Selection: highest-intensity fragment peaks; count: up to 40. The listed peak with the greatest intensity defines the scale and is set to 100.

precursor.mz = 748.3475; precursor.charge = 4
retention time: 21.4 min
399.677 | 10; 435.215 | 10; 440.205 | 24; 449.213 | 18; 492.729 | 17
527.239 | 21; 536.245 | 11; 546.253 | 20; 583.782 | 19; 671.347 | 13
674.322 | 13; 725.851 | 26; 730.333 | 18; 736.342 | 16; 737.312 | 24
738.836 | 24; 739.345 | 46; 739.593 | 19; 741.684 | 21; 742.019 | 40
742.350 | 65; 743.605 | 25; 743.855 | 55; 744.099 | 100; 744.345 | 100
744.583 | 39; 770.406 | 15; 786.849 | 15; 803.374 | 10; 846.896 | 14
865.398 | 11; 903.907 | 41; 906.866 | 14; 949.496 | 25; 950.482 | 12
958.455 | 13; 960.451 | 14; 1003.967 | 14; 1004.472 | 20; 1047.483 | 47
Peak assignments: parent-NH3++++ at 744.099, parent-NH3++++ iso1 at 744.345, parent-H2O++++ at 743.855, y21++ at 1047.483, y18++ at 903.907, y8++ at 440.205, b10-H2O++ at 527.239, y20++ iso1 at 1004.472, b11-H2O++ at 583.782, b8++ at 449.213, b9++ at 492.729, y19++ at 960.451, y17++ at 846.896, y20++ at 1003.967, b10++ at 536.245, y16++ at 803.374, b7++ at 399.677
Suggested sequence: RQHSSDSVSSINSATSHSSVGSNIESDSK (confidence 90%)
Modifications: none | Formula: C117H192N40O52 | Matched intensity: 51% | Cleavages seen: 8 of 28 | Measured neutral mass: 2989.361 Da

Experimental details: Sample conditions: run type: standard. The technique used to fragment the peptides was HCD. Source: synthetic peptides.